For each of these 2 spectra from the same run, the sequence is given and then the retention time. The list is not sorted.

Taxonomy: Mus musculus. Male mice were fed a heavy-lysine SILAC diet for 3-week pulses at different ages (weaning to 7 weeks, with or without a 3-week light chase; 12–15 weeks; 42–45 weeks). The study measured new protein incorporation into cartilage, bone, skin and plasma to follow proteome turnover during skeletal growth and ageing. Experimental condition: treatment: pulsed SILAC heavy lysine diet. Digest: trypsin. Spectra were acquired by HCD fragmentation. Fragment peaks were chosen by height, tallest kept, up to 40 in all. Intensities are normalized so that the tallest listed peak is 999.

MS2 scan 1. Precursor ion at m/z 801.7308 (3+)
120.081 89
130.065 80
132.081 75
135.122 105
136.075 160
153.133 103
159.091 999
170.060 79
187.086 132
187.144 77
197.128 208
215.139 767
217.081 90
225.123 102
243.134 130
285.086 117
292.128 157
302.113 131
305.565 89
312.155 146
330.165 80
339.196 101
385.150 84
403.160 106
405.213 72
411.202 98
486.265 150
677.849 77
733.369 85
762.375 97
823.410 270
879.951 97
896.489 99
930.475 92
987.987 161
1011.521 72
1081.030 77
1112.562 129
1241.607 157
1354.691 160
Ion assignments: 153.13 -> y1, 339.20 -> y3, 486.27 -> y4, 762.38 -> y6, 896.49 -> y7, 1011.52 -> y8, 1112.56 -> y9, 1241.61 -> y10, 1354.69 -> y11, 677.85 -> y11++, 823.41 -> y13++, 879.95 -> y14++, 930.48 -> y15++, 987.99 -> y16++, 1081.03 -> y17++, 243.13 -> b2, 135.12 -> y1-H2O, 733.37 -> y12-NH3++, 225.12 -> b2-H2O, 411.20 -> b3-H2O, 215.14 -> a2, 217.08 -> DT internal, 292.13 -> YQ internal, 302.11 -> WD internal, 312.16 -> DTL-H2O internal, 330.17 -> DTL internal, 385.15 -> WDT-H2O internal, 403.16 -> WDT internal, 405.21 -> LYQ internal, 120.08 -> imm(F), 136.08 -> imm(Y), 159.09 -> imm(W)
First choice: ELWDTLYQLETDK(+6)FEFGEK(+6), probability 99%
tR = 67.1 min

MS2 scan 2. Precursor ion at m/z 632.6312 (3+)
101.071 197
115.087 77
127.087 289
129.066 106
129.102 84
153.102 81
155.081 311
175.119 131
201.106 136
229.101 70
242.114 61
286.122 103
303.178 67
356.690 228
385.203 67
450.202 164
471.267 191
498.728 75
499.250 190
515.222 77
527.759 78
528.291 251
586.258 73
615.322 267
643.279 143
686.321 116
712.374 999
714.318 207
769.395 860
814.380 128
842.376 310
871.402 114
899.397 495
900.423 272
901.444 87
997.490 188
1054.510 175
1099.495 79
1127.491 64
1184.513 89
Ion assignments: 175.12 -> y1, 303.18 -> y3, 471.27 -> y5, 528.29 -> y6, 615.32 -> y7, 712.37 -> y8, 356.69 -> y8++, 769.40 -> y9, 385.20 -> y9++, 997.49 -> y11, 499.25 -> y11++, 1054.51 -> y12, 527.76 -> y12++, 515.22 -> b5, 586.26 -> b6, 643.28 -> b7, 714.32 -> b8, 842.38 -> b9, 899.40 -> b10, 450.20 -> b10++, 498.73 -> b11++, 1127.49 -> b12, 1184.51 -> b13, 686.32 -> a8, 814.38 -> a9, 871.40 -> a10, 1099.50 -> a12, 127.09 -> GP-CO internal, 129.07 -> AG internal, 155.08 -> GP internal, 201.11 -> PM-CO internal, 229.10 -> PM internal, 242.11 -> GPS internal, 286.12 -> GPM internal, 101.07 -> imm(Q)
First choice: GDRGEAGAQGPMGPSGPAGAR, probability 99%
tR = 25.7 min